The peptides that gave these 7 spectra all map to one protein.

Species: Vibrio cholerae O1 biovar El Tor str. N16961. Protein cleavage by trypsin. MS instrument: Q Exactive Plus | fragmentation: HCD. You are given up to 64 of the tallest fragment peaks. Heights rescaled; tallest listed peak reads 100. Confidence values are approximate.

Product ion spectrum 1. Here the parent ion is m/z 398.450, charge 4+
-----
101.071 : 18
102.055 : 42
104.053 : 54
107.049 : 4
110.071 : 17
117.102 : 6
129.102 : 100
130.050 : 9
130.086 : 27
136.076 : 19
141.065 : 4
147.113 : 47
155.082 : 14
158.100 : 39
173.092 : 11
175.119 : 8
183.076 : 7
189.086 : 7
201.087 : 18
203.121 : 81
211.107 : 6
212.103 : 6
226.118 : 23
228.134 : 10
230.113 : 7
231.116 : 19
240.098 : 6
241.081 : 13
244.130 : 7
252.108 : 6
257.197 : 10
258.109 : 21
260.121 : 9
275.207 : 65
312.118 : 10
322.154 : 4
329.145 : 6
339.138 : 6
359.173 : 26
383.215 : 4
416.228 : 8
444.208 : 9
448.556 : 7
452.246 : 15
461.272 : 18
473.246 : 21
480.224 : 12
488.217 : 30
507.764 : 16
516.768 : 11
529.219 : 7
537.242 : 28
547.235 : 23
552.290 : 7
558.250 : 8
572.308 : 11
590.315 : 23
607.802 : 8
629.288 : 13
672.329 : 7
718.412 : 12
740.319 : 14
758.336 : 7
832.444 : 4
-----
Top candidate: MVQEAEANKEADKK
Conf.: 0.99
Identified fragments: imm(Q) at 101.071; imm(E) at 102.055; imm(M) at 104.053; y1-18 at 129.102; y1-17 at 130.086; y1 at 147.113; int(EA-28) at 173.092; int(EA-18) at 183.076; int(EA) at 201.087; a2 at 203.121; int(VQ) at 228.134; int(QE-28) at 230.113; b2 at 231.116; int(QE-18) at 240.098; int(DK) at 244.130; y2-18 at 257.197; int(QE) at 258.109; y2 at 275.207; int(QEA) at 329.145; b3 at 359.173; int(KEAD) at 444.208; y8^2+ at 452.246; y4 at 461.272; b4 at 488.217; y9-18^2+ at 507.764; y9^2+ at 516.768; y10^2+ at 552.290; y5-18 at 572.308; y5 at 590.315; y11-18^2+ at 607.802; y12-17^2+ at 672.329; y6 at 718.412; y7 at 832.444

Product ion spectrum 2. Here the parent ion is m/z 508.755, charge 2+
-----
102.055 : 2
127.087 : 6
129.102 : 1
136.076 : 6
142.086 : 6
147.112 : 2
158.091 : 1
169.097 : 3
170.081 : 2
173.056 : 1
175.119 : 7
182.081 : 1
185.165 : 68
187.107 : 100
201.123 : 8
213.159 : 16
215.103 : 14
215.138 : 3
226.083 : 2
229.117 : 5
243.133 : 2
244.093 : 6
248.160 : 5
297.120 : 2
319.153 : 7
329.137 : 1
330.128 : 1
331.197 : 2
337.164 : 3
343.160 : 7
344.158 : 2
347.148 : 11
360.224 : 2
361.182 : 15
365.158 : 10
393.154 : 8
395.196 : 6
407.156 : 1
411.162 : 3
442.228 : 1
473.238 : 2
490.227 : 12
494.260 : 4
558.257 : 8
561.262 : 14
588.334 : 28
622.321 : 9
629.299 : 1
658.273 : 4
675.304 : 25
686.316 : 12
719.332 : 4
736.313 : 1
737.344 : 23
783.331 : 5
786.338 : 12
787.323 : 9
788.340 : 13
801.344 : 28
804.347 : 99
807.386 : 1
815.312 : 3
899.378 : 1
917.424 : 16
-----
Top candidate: VIENAEGER
Conf.: 0.99
Identified fragments: imm(E) at 102.055; y1-17 at 158.091; y1 at 175.119; a2 at 185.165; b2 at 213.159; int(IE-28) at 215.138; int(EN-18) at 226.083; int(IE) at 243.133; int(EN) at 244.093; y3-17 at 344.158; y3 at 361.182; y4 at 490.227; y5 at 561.262; y6-17 at 658.273; y6 at 675.304; y7-18 at 786.338; y7-17 at 787.323; y7 at 804.347; y8 at 917.424

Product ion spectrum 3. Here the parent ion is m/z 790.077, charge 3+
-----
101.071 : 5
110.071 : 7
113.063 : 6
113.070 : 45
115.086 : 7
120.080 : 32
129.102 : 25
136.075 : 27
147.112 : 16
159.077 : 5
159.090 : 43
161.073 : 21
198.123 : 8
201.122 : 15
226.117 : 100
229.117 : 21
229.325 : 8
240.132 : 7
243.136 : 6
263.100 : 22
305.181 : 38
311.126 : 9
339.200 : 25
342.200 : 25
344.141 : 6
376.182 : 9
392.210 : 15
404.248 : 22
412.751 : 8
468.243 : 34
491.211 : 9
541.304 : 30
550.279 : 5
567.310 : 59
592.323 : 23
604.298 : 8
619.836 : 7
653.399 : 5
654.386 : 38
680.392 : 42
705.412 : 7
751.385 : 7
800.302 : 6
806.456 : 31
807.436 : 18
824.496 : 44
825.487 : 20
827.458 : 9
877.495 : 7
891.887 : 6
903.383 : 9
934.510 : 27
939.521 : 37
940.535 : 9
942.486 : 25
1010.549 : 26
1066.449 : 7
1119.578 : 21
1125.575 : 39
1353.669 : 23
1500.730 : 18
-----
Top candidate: GMPQIEVIFDLDADGILHVSAK
Conf.: 0.99
Identified fragments: imm(Q) at 101.071; imm(H) at 110.071; imm(F) at 120.080; y1-18 at 129.102; y1 at 147.112; a2 at 161.073; y2-17 at 201.122; y3 at 305.181; int(PQI) at 339.200; int(IEV) at 342.200; int(DLD) at 344.141; int(IFD) at 376.182; y4 at 404.248; y8^2+ at 412.751; int(PQIE) at 468.243; int(FDLD) at 491.211; y5 at 541.304; int(PQIEV) at 567.310; y12^2+ at 619.836; y6 at 654.386; int(PQIEVI) at 680.392; y8 at 824.496; y9 at 939.521; y10 at 1010.549; y11 at 1125.575

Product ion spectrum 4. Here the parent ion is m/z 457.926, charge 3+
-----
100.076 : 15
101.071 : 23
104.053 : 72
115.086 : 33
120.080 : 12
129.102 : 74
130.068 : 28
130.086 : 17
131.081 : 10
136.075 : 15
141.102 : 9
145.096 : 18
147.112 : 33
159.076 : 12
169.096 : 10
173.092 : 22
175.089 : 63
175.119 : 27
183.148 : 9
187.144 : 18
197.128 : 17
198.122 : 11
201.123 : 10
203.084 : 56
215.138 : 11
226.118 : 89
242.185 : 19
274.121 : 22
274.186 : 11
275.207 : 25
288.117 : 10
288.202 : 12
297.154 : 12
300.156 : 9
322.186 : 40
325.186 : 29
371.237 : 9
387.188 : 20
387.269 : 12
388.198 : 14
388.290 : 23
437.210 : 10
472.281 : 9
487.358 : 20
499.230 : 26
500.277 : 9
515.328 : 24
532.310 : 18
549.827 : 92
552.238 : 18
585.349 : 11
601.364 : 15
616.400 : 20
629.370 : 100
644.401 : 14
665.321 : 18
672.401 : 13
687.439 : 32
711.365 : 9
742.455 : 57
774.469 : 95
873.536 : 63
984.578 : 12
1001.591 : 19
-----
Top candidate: MAAPQVSAEVLKK
Conf.: 0.99
Identified fragments: imm(Q) at 101.071; imm(M) at 104.053; y1-18 at 129.102; y1-17 at 130.086; int(SA-28) at 131.081; int(AP-28) at 141.102; y1 at 147.112; int(SA) at 159.076; int(AP) at 169.096; a2 at 175.089; int(PQ-28) at 198.122; b2 at 203.084; int(PQ) at 226.118; int(LK) at 242.185; b3 at 274.121; y2 at 275.207; int(SAE) at 288.117; int(APQ) at 297.154; int(AEV) at 300.156; int(PQV) at 325.186; int(VSAE) at 387.188; y3 at 388.290; y4 at 487.358; b5 at 499.230; y10^2+ at 549.827; y11^2+ at 585.349; y5 at 616.400; y6 at 687.439; y7 at 774.469; y8 at 873.536; y9 at 1001.591

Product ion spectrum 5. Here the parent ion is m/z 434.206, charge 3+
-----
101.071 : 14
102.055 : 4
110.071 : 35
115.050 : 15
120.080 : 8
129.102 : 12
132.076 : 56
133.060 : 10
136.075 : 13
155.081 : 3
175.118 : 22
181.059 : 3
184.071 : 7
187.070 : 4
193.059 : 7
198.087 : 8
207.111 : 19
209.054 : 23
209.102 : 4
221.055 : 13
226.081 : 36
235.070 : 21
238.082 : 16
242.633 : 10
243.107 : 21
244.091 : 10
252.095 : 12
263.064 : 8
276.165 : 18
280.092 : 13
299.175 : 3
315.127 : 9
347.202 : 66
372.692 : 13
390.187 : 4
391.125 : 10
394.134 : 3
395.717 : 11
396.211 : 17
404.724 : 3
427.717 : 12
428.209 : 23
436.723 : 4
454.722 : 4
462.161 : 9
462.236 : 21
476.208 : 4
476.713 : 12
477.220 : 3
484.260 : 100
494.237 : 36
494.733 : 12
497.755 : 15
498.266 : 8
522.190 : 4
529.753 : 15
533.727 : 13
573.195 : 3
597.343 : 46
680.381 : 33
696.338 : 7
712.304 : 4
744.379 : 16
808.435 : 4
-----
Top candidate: NQADQM(+15.99)IHATR
Conf.: 0.99
Identified fragments: imm(Q) at 101.071; imm(H) at 110.071; y1 at 175.118; int(AD) at 187.070; int(HA) at 209.102; b2-17 at 226.081; y4^2+ at 242.633; b2 at 243.107; int(DQ) at 244.091; y2 at 276.165; y5^2+ at 299.175; int(QAD) at 315.127; y3 at 347.202; y6^2+ at 372.692; int(DQM(+15.99)) at 391.125; y7-64^2+ at 404.724; y7-18^2+ at 427.717; y7^2+ at 436.723; int(ADQM(+15.99)) at 462.161; y8-64^2+ at 462.236; y4 at 484.260; y8^2+ at 494.237; y9-64^2+ at 497.755; y9^2+ at 529.753; y5 at 597.343; y6-64 at 680.381; y6 at 744.379; y7-64 at 808.435

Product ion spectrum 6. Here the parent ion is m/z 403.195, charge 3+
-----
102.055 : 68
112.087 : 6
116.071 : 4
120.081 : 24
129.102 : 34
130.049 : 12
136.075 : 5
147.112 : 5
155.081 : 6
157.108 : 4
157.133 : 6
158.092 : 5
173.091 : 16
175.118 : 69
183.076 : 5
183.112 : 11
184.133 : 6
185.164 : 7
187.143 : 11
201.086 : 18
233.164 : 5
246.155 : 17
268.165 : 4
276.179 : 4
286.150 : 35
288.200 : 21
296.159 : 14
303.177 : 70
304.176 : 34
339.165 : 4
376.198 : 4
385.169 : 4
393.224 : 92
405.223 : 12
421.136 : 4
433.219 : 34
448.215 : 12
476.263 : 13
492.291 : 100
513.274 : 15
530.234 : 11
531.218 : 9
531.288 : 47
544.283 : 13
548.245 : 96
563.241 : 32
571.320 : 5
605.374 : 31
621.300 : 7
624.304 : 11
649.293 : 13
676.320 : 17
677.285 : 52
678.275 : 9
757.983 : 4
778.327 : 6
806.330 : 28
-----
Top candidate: RFEDEEVQR
Conf.: 0.99
Identified fragments: imm(E) at 102.055; imm(R-17) at 112.087; imm(F) at 120.081; y1-18 at 157.108; y1-17 at 158.092; y1 at 175.118; a2 at 276.179; y2-17 at 286.150; y2 at 303.177; b2 at 304.176; a3 at 405.223; b3 at 433.219; y4-18 at 513.274; b4-18 at 530.234; b4-17 at 531.218; y4 at 531.288; b4 at 548.245; a5 at 649.293; b5 at 677.285; b6 at 806.330

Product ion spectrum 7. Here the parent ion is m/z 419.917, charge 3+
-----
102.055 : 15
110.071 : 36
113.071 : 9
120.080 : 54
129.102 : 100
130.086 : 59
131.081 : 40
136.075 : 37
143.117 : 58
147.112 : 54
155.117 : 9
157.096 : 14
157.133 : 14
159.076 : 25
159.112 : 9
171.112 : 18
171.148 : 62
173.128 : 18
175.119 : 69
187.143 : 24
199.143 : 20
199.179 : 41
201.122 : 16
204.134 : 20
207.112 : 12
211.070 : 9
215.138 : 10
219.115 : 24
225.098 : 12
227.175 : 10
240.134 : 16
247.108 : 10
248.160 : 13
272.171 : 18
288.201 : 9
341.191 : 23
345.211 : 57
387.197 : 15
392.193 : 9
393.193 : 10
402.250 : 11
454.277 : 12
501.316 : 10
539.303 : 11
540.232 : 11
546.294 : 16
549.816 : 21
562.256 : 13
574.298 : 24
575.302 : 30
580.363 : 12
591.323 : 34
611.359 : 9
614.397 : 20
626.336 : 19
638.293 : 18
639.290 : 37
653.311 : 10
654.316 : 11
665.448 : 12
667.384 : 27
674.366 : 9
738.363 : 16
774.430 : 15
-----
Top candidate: LIEKNTTIPTK
Conf.: 0.99
Identified fragments: imm(E) at 102.055; y1-18 at 129.102; y1-17 at 130.086; y1 at 147.112; a2 at 199.179; b2 at 227.175; y2 at 248.160; y3 at 345.211; y7 at 774.430

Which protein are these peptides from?
Chaperone protein DnaK (dnaK, O34241).

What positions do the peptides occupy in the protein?
VIENAEGER (26-34), RFEDEEVQR (75-83), MAAPQVSAEVLKK (109-121), LIEKNTTIPTK (410-420), GMPQIEVIFDLDADGILHVSAK (467-488), MVQEAEANKEADKK (514-527), NQADQMIHATR (536-546).

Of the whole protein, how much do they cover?
The coverage comes to 89 of 635 residues, or 14%.